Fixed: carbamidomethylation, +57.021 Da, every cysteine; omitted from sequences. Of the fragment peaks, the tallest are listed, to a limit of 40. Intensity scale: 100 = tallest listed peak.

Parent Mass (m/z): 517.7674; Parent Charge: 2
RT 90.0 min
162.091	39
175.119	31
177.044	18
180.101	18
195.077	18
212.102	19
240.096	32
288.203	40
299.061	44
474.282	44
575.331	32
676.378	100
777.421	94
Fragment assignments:
- 175.119: y1
- 240.096: b2-18
- 288.203: y2
- 474.282: y3
- 575.331: y4
- 676.378: y5
- 777.421: y6
Best match: EQTTTWLR (secure, 99%)
Modified residues: none; Cleavages seen: 6 of 7; Neutral mass: 1033.520 Da; Order not fixed by the main ion series: E1-Q2

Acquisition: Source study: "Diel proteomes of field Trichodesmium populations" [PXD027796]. Conditions of this sample: organism: Trichodesmium; material: colonies of mixed morphology; setting: open ocean surface, subtropical Atlantic; extract: SDS protein extract, tryptic digest. The peptides come from proteins digested with trypsin. The data come from Q Exactive HF.